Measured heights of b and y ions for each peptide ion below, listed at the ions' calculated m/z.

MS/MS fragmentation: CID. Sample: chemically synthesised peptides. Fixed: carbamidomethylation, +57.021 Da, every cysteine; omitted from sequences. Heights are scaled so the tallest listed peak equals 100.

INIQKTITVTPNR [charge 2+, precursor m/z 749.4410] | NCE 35
228.134 : 12 b2
341.218 : 11 b3
386.215 : 23 y3
400.735 : 4 y7²⁺
406.255 : 1 b7²⁺
469.277 : 12 b4
487.262 : 49 y4
506.314 : 11 b9²⁺
515.306 : 7 y9²⁺
579.336 : 8 y10²⁺
586.331 : 27 y5
597.372 : 7 b5
635.878 : 41 y11²⁺
662.385 : 9 b12²⁺
687.378 : 76 y6
692.899 : 26 y12²⁺
698.420 : 24 b6
800.462 : 41 y7
811.504 : 11 b7
901.510 : 100 y8
912.551 : 7 b8
1011.620 : 22 b9
1029.605 : 57 y9
1112.667 : 11 b10
1157.664 : 20 y10
1209.720 : 3 b11
1270.748 : 9 y11
1323.763 : 9 b12

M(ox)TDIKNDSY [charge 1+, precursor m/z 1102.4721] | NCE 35
364.117 : 17 b3
477.201 : 32 b4
498.183 : 2 y4
605.296 : 9 b5
626.278 : 79 y5
719.339 : 23 b6
739.362 : 100 y6
834.366 : 88 b7
854.389 : 25 y7
921.398 : 48 b8
955.437 : 3 y8

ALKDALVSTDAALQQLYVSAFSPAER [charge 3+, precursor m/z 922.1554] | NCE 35
304.162 : 1 y2
313.223 : 1 b3
375.199 : 2 y3
399.740 : 2 b8²⁺
428.250 : 5 b4
450.263 : 1 b9²⁺
472.251 : 60 y4
482.248 : 2 y9²⁺
499.287 : 2 b5
507.777 : 1 b10²⁺
543.295 : 2 b11²⁺
559.283 : 75 y5
563.780 : 2 y10²⁺
578.814 : 1 b12²⁺
612.372 : 6 b6
620.322 : 1 y11²⁺
635.356 : 2 b13²⁺
684.351 : 3 y12²⁺
699.385 : 4 b14²⁺
706.352 : 83 y6
711.440 : 18 b7
748.381 : 5 y13²⁺
763.415 : 9 b15²⁺
777.389 : 47 y7
798.472 : 8 b8
804.923 : 4 y14²⁺
819.957 : 11 b16²⁺
840.441 : 4 y15²⁺
864.421 : 79 y8
875.960 : 5 y16²⁺
899.520 : 11 b9
901.488 : 28 b17²⁺
933.473 : 3 y17²⁺
951.023 : 22 b18²⁺
963.489 : 46 y9
983.997 : 2 y18²⁺
994.539 : 22 b19²⁺
1014.547 : 5 b10
1027.513 : 10 y19²⁺
1030.057 : 41 b20²⁺
1077.047 : 7 y20²⁺
1085.584 : 16 b11
1103.591 : 77 b21²⁺
1126.553 : 44 y10
1133.589 : 6 y21²⁺
1147.107 : 100 b22²⁺
1156.621 : 9 b12
1169.108 : 4 y22²⁺
1195.634 : 6 b23²⁺
1226.621 : 7 y23²⁺
1231.152 : 3 b24²⁺
1239.637 : 11 y11
1269.705 : 9 b13
1290.669 : 2 y24²⁺
1295.674 : 6 b25²⁺
1367.695 : 4 y12
1397.763 : 3 b14
1495.754 : 3 y13
1525.822 : 1 b15